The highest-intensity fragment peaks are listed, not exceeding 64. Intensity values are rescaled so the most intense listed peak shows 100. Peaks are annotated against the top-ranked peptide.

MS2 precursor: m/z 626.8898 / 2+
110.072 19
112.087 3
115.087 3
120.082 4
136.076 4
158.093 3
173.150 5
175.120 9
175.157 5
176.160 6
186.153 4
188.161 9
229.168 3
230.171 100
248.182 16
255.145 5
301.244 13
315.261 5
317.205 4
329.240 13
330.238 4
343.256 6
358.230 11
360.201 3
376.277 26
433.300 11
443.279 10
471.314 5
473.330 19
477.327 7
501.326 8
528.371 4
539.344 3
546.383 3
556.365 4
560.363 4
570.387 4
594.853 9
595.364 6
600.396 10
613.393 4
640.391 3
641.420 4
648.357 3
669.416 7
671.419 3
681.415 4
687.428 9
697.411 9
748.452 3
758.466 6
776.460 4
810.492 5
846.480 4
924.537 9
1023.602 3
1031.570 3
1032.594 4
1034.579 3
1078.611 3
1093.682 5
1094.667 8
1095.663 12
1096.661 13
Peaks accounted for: Imm-Y (136.076), whole tag (230.171), a1 (301.244), b1 (329.240), y1 (376.277), b2 (443.279), y2 (477.327), a3 (528.371), b3-NH3 (539.344), b3 (556.365), b4 (613.393), y3 (640.391), y4 (697.411), b5 (776.460), y5 (810.492), y6 (924.537)
Matches:
1. [+229.1629]-VNLGYTK[+229.1629]	high, 99%
Calculated monoisotopic mass: 1251.7593 Da | Mass error: +4.6 ppm

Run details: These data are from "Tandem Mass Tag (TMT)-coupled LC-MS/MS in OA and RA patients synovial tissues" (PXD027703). Derived from Homo sapiens. Conditions of this sample: run type: fraction series; material: synovial tissue; mixed groups: rheumatoid arthritis pools and osteoarthritis pools; extract: high pH reversed-phase peptide fraction. Proteins were digested with trypsin. Setup: Q Exactive, HCD.